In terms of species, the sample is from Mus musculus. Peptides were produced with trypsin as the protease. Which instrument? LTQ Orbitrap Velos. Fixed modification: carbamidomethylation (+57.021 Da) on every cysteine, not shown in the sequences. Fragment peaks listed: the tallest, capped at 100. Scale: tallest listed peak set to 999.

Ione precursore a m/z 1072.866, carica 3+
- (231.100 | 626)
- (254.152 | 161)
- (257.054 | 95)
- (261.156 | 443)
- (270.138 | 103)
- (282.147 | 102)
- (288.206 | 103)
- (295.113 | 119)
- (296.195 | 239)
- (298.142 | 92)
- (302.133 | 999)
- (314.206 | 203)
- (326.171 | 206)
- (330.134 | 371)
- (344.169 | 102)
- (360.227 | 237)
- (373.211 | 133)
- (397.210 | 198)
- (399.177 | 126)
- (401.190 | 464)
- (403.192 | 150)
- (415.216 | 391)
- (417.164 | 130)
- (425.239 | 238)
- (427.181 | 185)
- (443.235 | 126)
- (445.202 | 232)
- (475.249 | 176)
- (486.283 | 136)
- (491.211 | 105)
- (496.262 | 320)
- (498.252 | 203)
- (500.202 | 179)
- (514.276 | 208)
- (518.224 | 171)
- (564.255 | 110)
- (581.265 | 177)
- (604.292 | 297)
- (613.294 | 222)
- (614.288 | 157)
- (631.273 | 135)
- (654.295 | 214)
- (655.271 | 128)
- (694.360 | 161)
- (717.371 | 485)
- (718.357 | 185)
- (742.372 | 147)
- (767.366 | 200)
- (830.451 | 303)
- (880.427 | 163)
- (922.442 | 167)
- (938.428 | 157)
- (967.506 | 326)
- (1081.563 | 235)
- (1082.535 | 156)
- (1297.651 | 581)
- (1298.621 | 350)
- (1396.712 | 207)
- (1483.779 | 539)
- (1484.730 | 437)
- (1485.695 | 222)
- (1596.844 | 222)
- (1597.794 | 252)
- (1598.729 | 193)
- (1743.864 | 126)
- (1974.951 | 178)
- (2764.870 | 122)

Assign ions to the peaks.
261.156: y_2 +NK
360.227: y_3 +V
475.249: y_4 +D
604.292: y_5 +E
717.371: y_6 +L
830.451: y_7 +I
967.506: y_8 +H
1081.563: y_9 +N
1297.651: y_11 +SE
1396.712: y_12 +V
742.372: y_13(2+) +S
1596.844: y_14 +L
1743.864: y_15 +F
314.206: b_3 +VLT
296.195: b_3-H2O
425.239: b_4-H2O
1298.621: b_24-NH3(2+)
302.133: int. TEA
415.216: int. LTEA
491.211: int. DDFL

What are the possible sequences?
{"VLTEAVDDITSVDDFLSVSENHILEDVNK": "very strong, 99%"}

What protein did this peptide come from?
Catenin alpha-2 (Ctnna2, Q61301), residues 495 to 523.

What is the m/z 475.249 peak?
The peak at m/z 475.249 comes from y_4, that is, the last 4 residues (DVNK), charge 1+.

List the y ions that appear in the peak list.
y2, y3, y4, y5, y6, y7, y8, y9, y11, y12, y13, y14 and y15.

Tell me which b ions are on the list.
b3.